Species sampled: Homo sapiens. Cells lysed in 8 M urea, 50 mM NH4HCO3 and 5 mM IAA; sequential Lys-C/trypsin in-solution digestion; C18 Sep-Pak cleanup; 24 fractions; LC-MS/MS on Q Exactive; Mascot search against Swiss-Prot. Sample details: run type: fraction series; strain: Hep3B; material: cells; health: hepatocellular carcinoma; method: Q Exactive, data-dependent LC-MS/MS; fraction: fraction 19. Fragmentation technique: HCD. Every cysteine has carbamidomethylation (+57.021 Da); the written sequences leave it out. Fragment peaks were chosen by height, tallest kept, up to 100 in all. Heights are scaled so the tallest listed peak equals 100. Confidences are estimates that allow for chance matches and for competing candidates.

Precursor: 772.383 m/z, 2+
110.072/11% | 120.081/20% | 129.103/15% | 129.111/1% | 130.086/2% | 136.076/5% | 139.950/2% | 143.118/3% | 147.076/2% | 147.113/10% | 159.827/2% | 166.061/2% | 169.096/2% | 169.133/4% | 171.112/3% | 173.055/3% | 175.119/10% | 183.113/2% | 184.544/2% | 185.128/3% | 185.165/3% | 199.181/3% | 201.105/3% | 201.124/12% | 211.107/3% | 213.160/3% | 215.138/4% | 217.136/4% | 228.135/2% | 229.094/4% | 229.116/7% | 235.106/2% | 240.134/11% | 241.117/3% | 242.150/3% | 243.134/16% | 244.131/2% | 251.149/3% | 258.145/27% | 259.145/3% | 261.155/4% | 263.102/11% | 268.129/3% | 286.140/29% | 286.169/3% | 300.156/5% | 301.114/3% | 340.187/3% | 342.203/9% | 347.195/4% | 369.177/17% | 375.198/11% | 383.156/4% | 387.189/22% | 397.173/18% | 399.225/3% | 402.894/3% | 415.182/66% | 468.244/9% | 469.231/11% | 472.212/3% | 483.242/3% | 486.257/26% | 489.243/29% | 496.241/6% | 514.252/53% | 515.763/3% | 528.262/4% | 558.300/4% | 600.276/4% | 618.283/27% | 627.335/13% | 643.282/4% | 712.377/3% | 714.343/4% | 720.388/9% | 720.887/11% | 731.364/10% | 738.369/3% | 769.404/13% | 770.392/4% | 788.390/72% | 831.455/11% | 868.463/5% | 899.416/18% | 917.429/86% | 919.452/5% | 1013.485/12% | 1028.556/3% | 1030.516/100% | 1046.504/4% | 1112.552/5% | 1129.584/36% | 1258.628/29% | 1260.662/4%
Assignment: N(+0.98)GIEVIEGLENNNK, probability 99%
Modifications: deamidation on N1; Chemical formula: C64H106N18O26; Calculated monoisotopic mass: 1542.7526 Da; Share of listed intensity explained: 76%; Bonds covered: 12 of 13; Source protein: Protein phosphatase 1 regulatory subunit 7 (PPP1R7, Q15435); Protein positions: 262-275; Species: Homo sapiens; Neutral mass: 1542.751 Da
Assignments: [(1030.516, "y9"), (917.429, "y8"), (788.390, "y7"), (415.182, "b4"), (514.252, "b5"), (1129.584, "y10"), (489.243, "y4"), (286.140, "b3"), (1258.628, "y11"), (258.145, "a3"), (618.283, "y5"), (486.257, "a5"), (387.189, "a4"), (899.416, "y8-H2O"), (397.173, "b4-H2O"), (243.134, "internal IE"), (129.103, "y1-H2O"), (627.335, "b6"), (201.124, "internal EV-CO"), (1013.485, "y9-NH3"), (375.198, "y3"), (731.364, "y6"), (147.113, "y1"), (342.203, "internal IEV"), (229.116, "internal EV"), (496.241, "b5-H2O"), (1112.552, "y10-NH3"), (300.156, "internal GIE"), (261.155, "y2"), (600.276, "y5-H2O"), (714.343, "y6-NH3"), (215.138, "internal IE-CO"), (229.094, "internal NN"), (143.118, "internal GI-CO"), (171.112, "internal GI"), (738.369, "b7-H2O"), (173.055, "b2"), (399.225, "internal GIEV"), (515.763, "y9++"), (213.160, "internal VI"), (472.212, "y4-NH3"), (211.107, "internal EV-H2O"), (268.129, "b3-H2O"), (185.165, "internal VI-CO"), (130.086, "y1-NH3"), (244.131, "y2-NH3")]